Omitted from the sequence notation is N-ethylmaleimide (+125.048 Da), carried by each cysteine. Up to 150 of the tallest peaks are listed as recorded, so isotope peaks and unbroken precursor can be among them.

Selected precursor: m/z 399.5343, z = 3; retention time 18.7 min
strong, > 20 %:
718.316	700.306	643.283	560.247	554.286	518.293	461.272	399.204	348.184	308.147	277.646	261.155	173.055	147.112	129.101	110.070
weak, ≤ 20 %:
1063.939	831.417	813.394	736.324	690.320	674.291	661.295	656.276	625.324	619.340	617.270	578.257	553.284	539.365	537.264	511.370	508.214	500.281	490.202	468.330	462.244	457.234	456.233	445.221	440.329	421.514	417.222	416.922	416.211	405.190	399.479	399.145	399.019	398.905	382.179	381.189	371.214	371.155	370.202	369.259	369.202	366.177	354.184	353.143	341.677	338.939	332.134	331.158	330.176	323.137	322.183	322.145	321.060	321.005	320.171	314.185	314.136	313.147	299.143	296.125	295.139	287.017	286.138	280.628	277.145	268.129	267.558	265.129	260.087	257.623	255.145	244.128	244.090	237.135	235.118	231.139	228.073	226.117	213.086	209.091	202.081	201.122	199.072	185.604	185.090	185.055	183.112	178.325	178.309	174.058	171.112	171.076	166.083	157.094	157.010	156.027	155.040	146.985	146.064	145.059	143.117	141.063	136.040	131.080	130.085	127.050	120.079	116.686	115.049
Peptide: Q(+0.98)VHPDTGISNK (secure)
PTMs: deamidation on Q1
Formula: C50H81N15O19
Precursor mass error: -1.9 ppm
Annotation:
imm(H) 110.07
y1-H2O 129.10
y1-NH3 130.09
y2++ 131.08
y1 147.11
y3-NH3++ 166.08
a2 201.12
y4++ 231.14
y2-NH3 244.13
y2 261.16
b5-H2O++ 280.63
internal PDT-H2O 296.13
internal PDT 314.14
y3-H2O 330.18
y3-NH3 331.16
y3 348.18
b3 366.18
internal PDTG 371.16
y8++ 416.21
b4-H2O 445.22
y4 461.27
y5-H2O 500.28
y5 518.29
b5-H2O 560.25
b5 578.26
y6 619.34
b6-H2O 661.30
b7-H2O 718.32
b7 736.32
y8 831.42

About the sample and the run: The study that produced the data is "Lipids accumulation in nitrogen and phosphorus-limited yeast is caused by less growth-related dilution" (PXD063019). Species in the dataset: Yarrowia lipolytica and Rhodotorula toruloides. Experimental condition: strain: IFO0880; material: cells; method: label-free data-dependent acquisition, Orbitrap Fusion Lumos. Digestion enzyme: trypsin. Fragmentation technique: HCD.